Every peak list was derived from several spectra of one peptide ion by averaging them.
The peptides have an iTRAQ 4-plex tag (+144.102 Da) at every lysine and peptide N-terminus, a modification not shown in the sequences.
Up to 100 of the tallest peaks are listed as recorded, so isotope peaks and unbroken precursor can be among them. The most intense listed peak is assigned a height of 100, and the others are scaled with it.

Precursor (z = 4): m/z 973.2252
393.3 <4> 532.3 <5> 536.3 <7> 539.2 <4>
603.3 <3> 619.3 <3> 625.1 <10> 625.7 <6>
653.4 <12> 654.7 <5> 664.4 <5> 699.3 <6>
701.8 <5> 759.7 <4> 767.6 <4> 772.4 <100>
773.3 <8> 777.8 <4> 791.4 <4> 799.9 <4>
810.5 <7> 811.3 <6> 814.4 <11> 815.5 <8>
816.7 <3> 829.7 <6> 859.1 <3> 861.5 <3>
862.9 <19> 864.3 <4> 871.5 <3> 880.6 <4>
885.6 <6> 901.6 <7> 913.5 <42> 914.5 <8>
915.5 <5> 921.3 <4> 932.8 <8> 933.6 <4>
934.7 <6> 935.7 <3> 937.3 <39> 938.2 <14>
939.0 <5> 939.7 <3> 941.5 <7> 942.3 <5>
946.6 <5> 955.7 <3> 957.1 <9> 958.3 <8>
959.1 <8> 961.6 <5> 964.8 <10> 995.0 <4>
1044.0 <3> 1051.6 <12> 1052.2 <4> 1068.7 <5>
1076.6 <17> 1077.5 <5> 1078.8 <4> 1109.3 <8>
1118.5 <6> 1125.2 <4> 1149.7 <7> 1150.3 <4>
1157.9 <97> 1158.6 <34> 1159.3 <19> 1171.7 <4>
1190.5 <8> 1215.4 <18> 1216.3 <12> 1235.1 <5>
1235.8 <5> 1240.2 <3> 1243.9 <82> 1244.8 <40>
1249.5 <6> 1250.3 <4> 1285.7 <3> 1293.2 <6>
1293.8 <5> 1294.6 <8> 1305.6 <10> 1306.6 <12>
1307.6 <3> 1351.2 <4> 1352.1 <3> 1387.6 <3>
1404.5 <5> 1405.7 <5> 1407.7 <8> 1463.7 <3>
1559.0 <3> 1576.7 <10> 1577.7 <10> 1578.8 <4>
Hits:
1) IYDYDVYNDVGDPDNDPELARPVIGGLTHPYPR 99%
Modified residues: only the fixed ones
Theoretical neutral mass: 3888.8717 Da
Protein's organism: Arabidopsis thaliana
Residues the ladder does not order: I1-D3, N15-D16, P17-R21, P22-H29, P30-R33
Fragment ions:
a2: 393.3
y4: 532.3
b3: 536.3
y17³⁺: 625.1
b9²⁺: 653.4
b4: 699.3
y21³⁺: 772.4
b5: 814.4
y24³⁺: 862.9
b6: 913.5
b6 M+1: 914.5
y17²⁺: 937.3
y19²⁺: 1051.6
b7: 1076.6
b7 M+1: 1077.5
y20²⁺: 1109.3
y21²⁺: 1157.9
b8: 1190.5
y22²⁺: 1215.4
y23²⁺: 1243.9
b9: 1305.6
y12: 1306.6
y12 M+1: 1307.6
b10-NH3: 1387.6
y26²⁺: 1407.7
b12: 1576.7
b12 M+1: 1577.7

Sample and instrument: The specimen is from Arabidopsis thaliana. For these spectra the fragmentation method was CID. Fragment masses are of low resolution, good to about 0.5 m/z.